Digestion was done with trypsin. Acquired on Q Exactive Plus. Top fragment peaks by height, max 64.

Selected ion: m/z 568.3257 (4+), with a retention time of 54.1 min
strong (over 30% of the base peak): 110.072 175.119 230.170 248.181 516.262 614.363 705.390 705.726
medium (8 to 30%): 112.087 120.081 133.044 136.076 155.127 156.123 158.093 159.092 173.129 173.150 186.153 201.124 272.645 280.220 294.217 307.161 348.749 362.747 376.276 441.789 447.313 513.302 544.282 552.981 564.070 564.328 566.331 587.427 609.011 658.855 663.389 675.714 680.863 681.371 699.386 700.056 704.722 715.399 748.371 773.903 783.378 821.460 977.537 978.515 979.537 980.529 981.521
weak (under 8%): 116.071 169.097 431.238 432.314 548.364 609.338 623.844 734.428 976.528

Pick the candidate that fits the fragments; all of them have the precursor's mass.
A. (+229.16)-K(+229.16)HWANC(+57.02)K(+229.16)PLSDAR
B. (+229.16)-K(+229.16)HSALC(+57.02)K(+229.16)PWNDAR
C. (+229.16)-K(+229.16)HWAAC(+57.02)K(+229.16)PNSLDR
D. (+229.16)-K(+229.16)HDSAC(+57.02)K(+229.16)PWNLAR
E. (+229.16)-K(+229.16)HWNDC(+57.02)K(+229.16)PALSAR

Answer E: (+229.16)-K(+229.16)HWNDC(+57.02)K(+229.16)PALSAR. Matched b and y ions: 9 for A, 9 for B, 8 for C, 8 for D and 13 for E.

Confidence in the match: very high
Annotated peaks:
m/z 175.119: y1
m/z 614.363: y6
m/z 566.331: y8(2+)
m/z 623.844: y9(2+)
m/z 680.863: y10(2+)
m/z 773.903: y11(2+)
m/z 587.427: b1
m/z 294.217: b1(2+)
m/z 362.747: b2(2+)
m/z 552.981: b7(3+)
m/z 609.011: b9(3+)
m/z 675.714: b11(3+)
m/z 699.386: b12(3+)
m/z 158.093: y1-NH3
m/z 564.070: precursor-NH3(4+)
m/z 110.072: H immonium
m/z 112.087: R-NH3 immonium
m/z 133.044: C(cam) immonium
m/z 159.092: W immonium
m/z 230.170: tag ion
m/z 681.371: y10(2+) 13C